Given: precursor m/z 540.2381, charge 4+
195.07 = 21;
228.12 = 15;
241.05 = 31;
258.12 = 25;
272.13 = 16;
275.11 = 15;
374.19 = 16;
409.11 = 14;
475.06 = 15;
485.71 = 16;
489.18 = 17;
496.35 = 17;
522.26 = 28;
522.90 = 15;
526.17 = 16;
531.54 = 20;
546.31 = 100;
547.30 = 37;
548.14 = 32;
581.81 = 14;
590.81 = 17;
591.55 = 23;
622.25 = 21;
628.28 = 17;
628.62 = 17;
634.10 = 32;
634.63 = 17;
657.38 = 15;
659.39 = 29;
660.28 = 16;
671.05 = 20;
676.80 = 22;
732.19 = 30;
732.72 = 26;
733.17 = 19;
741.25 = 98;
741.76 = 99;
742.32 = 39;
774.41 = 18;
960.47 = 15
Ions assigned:
275.11 y2 +QK
374.19 y3 +V
546.31 y5 +GD
659.39 y6 +I
774.41 y7 +D
531.54 y9 2+ +TW
634.10 y16 3+
258.12 y2-NH3
241.05 b2-H2O
741.25 b12-H2O 2+
489.18 y4 or a4
590.81 b10-H2O 2+ or y10-H2O 2+
628.62 y11 2+ or b16 3+
960.47 y8 or b8
547.30 y5 M+1
660.28 y6 M+1
Peptide matches:
1. EEEEDRDGHTWDIGDVQK | 0.99
Modified residues: none
Molecular formula: C89H132N26O37
Intensity explained: 47%
Bonds covered: 7 of 17
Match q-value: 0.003
Taxon: Homo sapiens
Observed mass: 2156.923 Da
Order not fixed by the main ion series: E3-H9, T10-W11, G14-D15, Q17-K18

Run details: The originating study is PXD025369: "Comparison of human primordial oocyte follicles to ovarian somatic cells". The sample was prepared from Homo sapiens. Recorded for this sample: clinical group: ovarian surgery patients. Protein cleavage by trypsin. Note that the data were acquired on Orbitrap Eclipse with HCD fragmentation. The fragment scans are low resolution (about ±0.5 m/z).